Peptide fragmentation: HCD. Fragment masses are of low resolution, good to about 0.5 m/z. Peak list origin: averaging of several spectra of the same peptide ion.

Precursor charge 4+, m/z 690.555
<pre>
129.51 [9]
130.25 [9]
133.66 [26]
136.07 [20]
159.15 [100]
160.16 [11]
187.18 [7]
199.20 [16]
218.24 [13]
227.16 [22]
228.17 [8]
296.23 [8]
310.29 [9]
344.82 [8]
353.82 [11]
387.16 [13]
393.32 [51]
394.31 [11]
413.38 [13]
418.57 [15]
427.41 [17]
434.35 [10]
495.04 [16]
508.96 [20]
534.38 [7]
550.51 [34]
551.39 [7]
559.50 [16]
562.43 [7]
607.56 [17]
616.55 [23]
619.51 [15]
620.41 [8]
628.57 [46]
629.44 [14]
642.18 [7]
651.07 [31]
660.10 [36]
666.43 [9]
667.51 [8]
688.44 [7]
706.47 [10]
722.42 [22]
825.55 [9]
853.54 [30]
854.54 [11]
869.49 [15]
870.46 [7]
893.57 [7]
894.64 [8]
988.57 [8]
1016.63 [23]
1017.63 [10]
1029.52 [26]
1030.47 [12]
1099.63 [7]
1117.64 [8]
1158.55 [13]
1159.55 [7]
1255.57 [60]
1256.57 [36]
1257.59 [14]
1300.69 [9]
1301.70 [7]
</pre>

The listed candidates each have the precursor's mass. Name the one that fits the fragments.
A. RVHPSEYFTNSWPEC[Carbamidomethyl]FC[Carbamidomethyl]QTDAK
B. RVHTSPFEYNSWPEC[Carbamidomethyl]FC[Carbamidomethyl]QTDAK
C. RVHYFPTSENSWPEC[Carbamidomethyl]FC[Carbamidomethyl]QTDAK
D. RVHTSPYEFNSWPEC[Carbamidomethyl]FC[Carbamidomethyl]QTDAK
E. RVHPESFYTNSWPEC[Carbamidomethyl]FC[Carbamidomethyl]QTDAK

Best fit: E
Matched fragment ions of the b and y series: 21 for A, 20 for B, 19 for C, 18 for D and 25 for E.

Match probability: 0.99
Labelled peaks: 218.24 = y2 +AK, 434.35 = y4 +TD, 562.43 = y5 +Q, 722.42 = y6 +C[Carbamidomethyl], 869.49 = y7 +F, 1029.52 = y8 +C[Carbamidomethyl], 1158.55 = y9 +E, 1255.57 = y10 +P, 628.57 = y10^2, 393.32 = b3 +RVH, 619.51 = b5 +PE, 310.29 = b5^2, 706.47 = b6 +S, 353.82 = b6^2, 853.54 = b7 +F, 427.41 = b7^2, 1016.63 = b8 +Y, 508.96 = b8^2, 1117.64 = b9 +T, 559.50 = b9^2, 616.55 = b10^2 +N, 660.10 = b11^2 +S, 130.25 = y1-17, 688.44 = b6-18, 1300.69 = b11-18, 651.07 = b11-18^2, 825.55 = a7, 988.57 = a8, 136.07 = imm(Y), 159.15 = imm(W), 394.31 = b3 iso1, 620.41 = b5 iso1, 854.54 = b7 iso1, 870.46 = y7 iso1, 1017.63 = b8 iso1, 1030.47 = y8 iso1, 1159.55 = y9 iso1, 1256.57 = y10 iso1